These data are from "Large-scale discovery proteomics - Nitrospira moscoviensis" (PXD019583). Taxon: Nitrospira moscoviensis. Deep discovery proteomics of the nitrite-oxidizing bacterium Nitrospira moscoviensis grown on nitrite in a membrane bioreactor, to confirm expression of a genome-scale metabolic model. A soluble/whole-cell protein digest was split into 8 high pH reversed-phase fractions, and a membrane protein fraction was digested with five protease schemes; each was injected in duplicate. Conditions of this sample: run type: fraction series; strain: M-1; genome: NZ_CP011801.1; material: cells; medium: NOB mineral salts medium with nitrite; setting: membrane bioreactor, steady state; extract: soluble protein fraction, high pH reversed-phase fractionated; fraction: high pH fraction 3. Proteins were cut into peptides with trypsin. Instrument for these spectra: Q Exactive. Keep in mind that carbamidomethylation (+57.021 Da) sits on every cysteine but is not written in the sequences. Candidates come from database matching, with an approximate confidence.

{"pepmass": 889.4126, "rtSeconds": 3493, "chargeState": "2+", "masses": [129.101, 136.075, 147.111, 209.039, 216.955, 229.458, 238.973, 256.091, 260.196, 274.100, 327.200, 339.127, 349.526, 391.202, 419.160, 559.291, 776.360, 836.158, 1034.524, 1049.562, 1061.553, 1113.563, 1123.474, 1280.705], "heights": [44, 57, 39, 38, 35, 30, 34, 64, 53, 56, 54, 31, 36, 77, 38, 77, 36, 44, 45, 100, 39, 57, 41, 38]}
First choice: GSEYLDPLGTGEPAPM[Oxidation]K
How sure: fairly confident, 90%
Other contenders: none
Molecular formula: C77H120N18O28S | Calculated monoisotopic mass: 1776.8240 Da | Precursor mass error: -7.5 ppm | Protein: Plastocyanin-like domain-containing protein (NITMOv2_4529, A0A0K2GIY6)
Matched peaks: 129.10 -> y1-18 | 136.08 -> imm. Y | 147.11 -> y1 | 256.09 -> b3-18 | 274.10 -> b3 | 327.20 -> y3-64 | 391.20 -> y3 | 419.16 -> b4-18 | 559.29 -> y5 | 1049.56 -> y11-64 | 1113.56 -> y11